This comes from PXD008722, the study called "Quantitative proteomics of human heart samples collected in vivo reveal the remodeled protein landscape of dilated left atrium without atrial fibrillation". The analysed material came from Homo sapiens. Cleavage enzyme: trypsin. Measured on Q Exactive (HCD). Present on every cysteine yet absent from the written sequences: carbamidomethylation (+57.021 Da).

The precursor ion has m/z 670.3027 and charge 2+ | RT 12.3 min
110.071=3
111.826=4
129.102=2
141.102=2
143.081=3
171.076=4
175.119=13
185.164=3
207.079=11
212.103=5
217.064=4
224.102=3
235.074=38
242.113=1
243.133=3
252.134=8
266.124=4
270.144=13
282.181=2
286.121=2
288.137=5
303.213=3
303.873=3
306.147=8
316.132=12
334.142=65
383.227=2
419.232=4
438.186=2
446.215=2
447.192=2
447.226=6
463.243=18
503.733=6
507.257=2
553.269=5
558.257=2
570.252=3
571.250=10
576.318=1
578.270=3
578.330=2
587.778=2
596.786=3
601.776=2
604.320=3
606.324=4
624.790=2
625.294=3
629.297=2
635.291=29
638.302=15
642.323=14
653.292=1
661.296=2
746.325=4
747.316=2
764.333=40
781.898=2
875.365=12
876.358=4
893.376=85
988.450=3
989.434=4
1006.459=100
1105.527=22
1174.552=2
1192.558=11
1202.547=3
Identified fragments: 171.076 [b2-CH4SO]; 175.119 [y1]; 207.079 [a2]; 217.064 [b2-H2O]; 235.074 [b2]; 243.133 [internal IE]; 270.144 [b3-CH4SO]; 303.213 [y2]; 306.147 [a3]; 316.132 [b3-H2O]; 334.142 [b3]; 383.227 [b4-CH4SO]; 419.232 [a4]; 438.186 [y7-H2O++]; 446.215 [y3-NH3]; 447.192 [y7++]; 447.226 [b4]; 463.243 [y3]; 503.733 [y8++]; 553.269 [y9++]; 558.257 [b5-H2O]; 578.270 [y4]; 587.778 [y10-H2O++]; 596.786 [y10++]; 635.291 [y5]; 638.302 [prec-CH4SO++]; 661.296 [prec-H2O++]; 746.325 [y6-H2O]; 764.333 [y6]; 875.365 [y7-H2O]; 876.358 [y7-NH3]; 893.376 [y7]; 988.450 [y8-H2O]; 989.434 [y8-NH3]; 1006.459 [y8]; 1105.527 [y9]; 1174.552 [y10-H2O]; 1192.558 [y10]
Candidate sequences:
1. M(+15.99)SVIEEGDCKR [firm]
Formula: C52H90N16O21S2 | Calculated monoisotopic mass: 1338.5908 Da | Bonds covered: 10 of 10 | Protein match: Glycogen phosphorylase, brain form (PYGB, P11216) | Neutral mass: 1338.591 Da | Order taken from the database: none